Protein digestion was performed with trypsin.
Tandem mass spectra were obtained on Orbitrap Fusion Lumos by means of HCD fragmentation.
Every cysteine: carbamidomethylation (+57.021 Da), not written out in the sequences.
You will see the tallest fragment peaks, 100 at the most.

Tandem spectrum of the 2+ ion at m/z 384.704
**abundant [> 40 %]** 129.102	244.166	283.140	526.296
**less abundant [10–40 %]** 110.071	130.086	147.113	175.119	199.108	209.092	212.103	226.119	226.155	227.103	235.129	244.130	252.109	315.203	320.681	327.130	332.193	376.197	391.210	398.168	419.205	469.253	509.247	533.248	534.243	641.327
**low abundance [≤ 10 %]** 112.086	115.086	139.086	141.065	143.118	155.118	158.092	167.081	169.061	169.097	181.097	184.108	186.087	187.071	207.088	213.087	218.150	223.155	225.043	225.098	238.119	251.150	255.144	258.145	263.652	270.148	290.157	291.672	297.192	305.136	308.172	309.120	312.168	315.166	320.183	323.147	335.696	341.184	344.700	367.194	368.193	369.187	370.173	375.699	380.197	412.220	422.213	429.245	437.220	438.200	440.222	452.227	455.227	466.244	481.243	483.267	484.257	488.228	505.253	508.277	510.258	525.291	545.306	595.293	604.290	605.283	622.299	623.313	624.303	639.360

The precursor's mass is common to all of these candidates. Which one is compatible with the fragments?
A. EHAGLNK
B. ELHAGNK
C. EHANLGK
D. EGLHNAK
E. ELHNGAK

The answer is EGLHNAK, option D.

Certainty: very strong, 99%
Marked peaks: 110.07: immonium H, 129.10: y1-18, 130.09: y1-17, 147.11: y1, 169.06: b2-18, 187.07: b2, 218.15: y2, 235.13: y4^2, 291.67: y5^2, 308.17: GLH internal, 315.17: y3-17, 320.18: y6^2, 323.15: HNA internal, 332.19: y3, 375.70: p-18^2, 419.21: b4-18, 422.21: GLHN internal, 437.22: b4, 452.23: y4-17, 469.25: y4, 533.25: b5-18, 604.29: b6-18, 622.30: b6, 639.36: y6
Likely interfering peptide: KDPNAPK [z=2] - 244.13: b2, 244.17: y2, 315.20: y3, 341.18: b3, 429.25: y4, 455.23: b4, 526.30: y5, 623.31: b6, 641.33: y6